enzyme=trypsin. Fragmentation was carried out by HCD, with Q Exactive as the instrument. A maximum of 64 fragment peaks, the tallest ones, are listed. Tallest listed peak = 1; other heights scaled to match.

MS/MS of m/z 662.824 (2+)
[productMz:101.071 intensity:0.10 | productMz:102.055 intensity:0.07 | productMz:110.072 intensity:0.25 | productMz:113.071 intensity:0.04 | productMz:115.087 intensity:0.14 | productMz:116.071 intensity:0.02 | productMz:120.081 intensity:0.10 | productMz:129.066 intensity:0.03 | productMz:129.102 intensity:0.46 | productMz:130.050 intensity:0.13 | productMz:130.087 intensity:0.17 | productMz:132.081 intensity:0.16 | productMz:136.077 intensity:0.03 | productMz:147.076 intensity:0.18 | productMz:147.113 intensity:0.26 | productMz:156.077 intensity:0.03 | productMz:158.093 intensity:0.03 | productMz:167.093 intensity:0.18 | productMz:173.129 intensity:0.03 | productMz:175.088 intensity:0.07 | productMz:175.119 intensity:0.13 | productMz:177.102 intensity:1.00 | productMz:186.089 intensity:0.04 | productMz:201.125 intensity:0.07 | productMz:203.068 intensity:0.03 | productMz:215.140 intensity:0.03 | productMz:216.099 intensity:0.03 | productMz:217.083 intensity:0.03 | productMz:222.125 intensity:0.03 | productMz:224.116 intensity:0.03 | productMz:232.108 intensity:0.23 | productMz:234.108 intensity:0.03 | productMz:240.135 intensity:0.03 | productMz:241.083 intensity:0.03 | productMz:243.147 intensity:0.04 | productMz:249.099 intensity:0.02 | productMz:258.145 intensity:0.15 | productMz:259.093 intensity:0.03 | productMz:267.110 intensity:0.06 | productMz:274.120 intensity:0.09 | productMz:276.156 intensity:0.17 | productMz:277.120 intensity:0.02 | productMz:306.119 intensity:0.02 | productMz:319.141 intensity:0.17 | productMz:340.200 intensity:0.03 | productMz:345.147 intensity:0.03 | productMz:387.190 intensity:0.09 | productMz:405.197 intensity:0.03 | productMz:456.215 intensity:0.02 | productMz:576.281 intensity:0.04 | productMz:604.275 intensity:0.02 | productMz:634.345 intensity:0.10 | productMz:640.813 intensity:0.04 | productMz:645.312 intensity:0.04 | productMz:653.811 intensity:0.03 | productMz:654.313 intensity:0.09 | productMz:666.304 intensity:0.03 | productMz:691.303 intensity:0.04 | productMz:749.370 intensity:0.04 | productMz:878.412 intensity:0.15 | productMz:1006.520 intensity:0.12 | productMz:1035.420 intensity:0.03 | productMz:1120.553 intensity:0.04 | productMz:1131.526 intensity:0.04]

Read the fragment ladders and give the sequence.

The precursor, m/z 662.824 with charge state 2+, has neutral mass 1323.633 Da.

y series, C-terminal residue first, counted from water plus a proton (19.018):
y1 147.113: +128.095 = K
y2 276.156: +129.043 = E
y3 405.197: +129.041 = E
y5 634.345: +229.148 = a gap that may be K + T (this step gives no order)
y6 749.370: +115.025 = D
y7 878.412: +129.042 = E
y8 1006.520: +128.108 = K
y9 1120.553: +114.033 = N
The gap from the last y ion to the whole peptide (MH+) is 204.09, which corresponds to F with the terminal +57.02

b series, read from the N-terminus, starting from a proton (1.007):
b? 319.141: +318.134 = an unread stretch
b? 576.281: +257.140 = a gap that may be E + K, or R + T (this step gives no order)
b? 691.303: +115.022 = D

Reading, N- to C-terminus: [+57.0215]-FNKED[229.148 Da]EEK (unresolved stretches are given as masses).

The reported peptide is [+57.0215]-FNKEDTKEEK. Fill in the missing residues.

The gap of 229.148 is TK, calculated 229.143.
The whole peptide comes to 1323.631 Da, against 1323.633 measured.

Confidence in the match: 0.90
Explained peaks: 147.11 y1; 276.16 y2; 405.20 y3; 634.35 y5; 749.37 y6; 878.41 y7; 1006.52 y8; 1120.55 y9; 319.14 b2; 576.28 b4; 691.30 b5; 129.10 y1-H2O; 130.09 y1-NH3; 258.15 y2-H2O; 387.19 y3-H2O; 177.10 a1; 653.81 prec-H2O++; 654.31 prec-NH3++; 217.08 int. DT; 241.08 int. EE-H2O; 243.15 int. NK; 259.09 int. EE; 102.06 immonium E; 120.08 immonium F